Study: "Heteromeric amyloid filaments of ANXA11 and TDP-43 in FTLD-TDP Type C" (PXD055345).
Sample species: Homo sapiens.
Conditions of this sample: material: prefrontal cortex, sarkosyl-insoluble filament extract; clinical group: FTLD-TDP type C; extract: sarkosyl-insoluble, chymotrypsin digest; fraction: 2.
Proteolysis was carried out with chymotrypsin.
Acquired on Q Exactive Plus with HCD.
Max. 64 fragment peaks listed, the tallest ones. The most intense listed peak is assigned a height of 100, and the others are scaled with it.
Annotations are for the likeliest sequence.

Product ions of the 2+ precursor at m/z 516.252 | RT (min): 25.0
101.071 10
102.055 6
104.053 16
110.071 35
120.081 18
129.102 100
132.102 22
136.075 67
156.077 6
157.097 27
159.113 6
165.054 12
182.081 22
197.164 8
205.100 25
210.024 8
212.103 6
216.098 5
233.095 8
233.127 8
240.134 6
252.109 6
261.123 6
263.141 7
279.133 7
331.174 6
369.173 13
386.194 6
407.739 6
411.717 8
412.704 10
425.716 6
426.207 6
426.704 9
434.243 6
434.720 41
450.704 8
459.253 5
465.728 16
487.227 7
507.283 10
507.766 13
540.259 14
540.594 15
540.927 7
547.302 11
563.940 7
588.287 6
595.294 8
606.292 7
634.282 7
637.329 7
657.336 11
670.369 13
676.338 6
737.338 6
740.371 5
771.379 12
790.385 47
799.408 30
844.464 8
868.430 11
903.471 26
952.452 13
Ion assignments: y1 (132.102) | y2 (263.141) | y5 (657.336) | y6 (771.379) | y6²⁺ (386.194) | y7 (868.430) | y7²⁺ (434.720) | b2 (261.123) | b7²⁺ (450.704) | y7-H2O²⁺ (425.716) | y7-NH3²⁺ (426.207) | a2 (233.127) | int. PNHKEM (737.338) | Imm-E (102.055) | Imm-M (104.053) | Imm-H (110.071) | Imm-Y (136.075)
Plausible peptides:
- YPNHKEML (firm)
Mods: none | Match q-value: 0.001 | Precursor neutral mass: 1030.489 Da | Stretches of unproven order: H4-E6